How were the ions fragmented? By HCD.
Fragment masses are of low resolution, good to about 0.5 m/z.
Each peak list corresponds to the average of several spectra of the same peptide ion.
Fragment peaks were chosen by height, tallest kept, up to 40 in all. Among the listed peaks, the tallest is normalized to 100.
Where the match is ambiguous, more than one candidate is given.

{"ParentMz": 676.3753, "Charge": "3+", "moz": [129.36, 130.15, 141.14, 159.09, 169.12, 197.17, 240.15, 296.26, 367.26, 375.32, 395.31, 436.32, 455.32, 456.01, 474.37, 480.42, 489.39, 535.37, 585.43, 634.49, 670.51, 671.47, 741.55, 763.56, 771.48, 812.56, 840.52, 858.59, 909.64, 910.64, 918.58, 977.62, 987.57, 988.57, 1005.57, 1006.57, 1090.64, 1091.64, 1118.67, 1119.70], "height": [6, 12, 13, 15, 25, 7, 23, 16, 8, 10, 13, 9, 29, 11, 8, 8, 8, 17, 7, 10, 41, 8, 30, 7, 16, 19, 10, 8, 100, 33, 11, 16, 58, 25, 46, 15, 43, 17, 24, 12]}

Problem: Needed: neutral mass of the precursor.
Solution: Computed: 2026.104 Da. Method: (m/z − 1.00728) × 3.

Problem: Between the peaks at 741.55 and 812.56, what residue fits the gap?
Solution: The interval measures 71.01 and matches alanine (A), residue mass 71.04.

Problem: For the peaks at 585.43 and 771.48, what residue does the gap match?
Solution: The spacing of 186.05 matches tryptophan (W), whose residue mass is 186.08.

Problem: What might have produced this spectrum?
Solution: LREWWFSIPAAPVVVEK 99%

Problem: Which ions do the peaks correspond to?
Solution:
- y1-NH3, 130.15
- W immonium, 159.09
- y3, 375.32
- y9²⁺, 455.32
- y4, 474.37
- b4, 585.43
- y6, 670.51
- y6 isotope, 671.47
- y7, 741.55
- b5, 771.48
- y8, 812.56
- y9, 909.64
- y9 isotope, 910.64
- b6, 918.58
- a7, 977.62
- b7-H2O, 987.57
- b7, 1005.57
- b7 isotope, 1006.57
- b8, 1118.67
- b8 isotope, 1119.70

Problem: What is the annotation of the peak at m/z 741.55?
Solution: m/z 741.55, ion y7, the last 7 residues (APVVVEK), charge 1+.

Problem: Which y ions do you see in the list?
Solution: y3, y4, y6, y7, y8 and y9.

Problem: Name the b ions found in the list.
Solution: b4, b5, b6, b7 and b8.

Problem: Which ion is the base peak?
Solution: mz=909.64; ion=y9; description=the last 9 residues (PAAPVVVEK), charge 1+